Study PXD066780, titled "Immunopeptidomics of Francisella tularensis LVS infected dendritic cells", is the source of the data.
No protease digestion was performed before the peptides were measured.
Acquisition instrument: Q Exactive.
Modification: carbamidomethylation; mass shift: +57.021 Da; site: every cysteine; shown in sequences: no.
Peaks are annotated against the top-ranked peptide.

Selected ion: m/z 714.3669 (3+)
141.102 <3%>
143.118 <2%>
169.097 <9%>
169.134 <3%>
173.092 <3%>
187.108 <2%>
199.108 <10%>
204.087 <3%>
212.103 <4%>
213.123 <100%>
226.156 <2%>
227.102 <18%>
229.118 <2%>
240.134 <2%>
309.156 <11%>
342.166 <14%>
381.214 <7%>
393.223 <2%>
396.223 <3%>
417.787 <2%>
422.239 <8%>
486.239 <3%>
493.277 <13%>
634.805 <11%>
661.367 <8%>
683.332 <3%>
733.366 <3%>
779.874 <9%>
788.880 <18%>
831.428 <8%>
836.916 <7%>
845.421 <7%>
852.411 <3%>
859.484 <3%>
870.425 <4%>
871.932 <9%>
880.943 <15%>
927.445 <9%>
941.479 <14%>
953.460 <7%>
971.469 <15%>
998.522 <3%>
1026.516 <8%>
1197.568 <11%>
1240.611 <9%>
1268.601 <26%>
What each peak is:
mz,ion
141.102,internal-AP-CO
169.097,internal-AP
173.092,internal-AT
199.108,internal-TP
212.103,internal-PN
213.123,y(2)
227.102,internal-PE
240.134,internal-APA
309.156,internal-PPN
381.214,y(4)
396.223,internal-PNLA
422.239,internal-PPNL
486.239,b(8)^2+
493.277,internal-PPNLA
634.805,b(11)^2+
683.332,b(12)^2+
733.366,b(6)
779.874,b(14)-H2O^2+
788.880,b(14)^2+
836.916,b(15)-NH3^2+
845.421,b(15)^2+
852.411,b(7)-H2O
870.425,b(7)
871.932,b(16)-H2O^2+
880.943,b(16)^2+
953.460,b(8)-H2O
971.469,b(8)
1197.568,b(10)
1240.611,a(11)
1268.601,b(11)
Potential peptides:
1) EQRATFHTPEAPPNLAPAPP (confidence 99%)
Elemental formula: C96H145N27O29; Calculated monoisotopic mass: 2140.0702 Da; Explained intensity: 81%; Backbone bonds with an ion: 10 of 19; Measured neutral mass: 2140.079 Da; Stretches of unproven order: E1-F6, P9-E10, P13-N14, P17-A18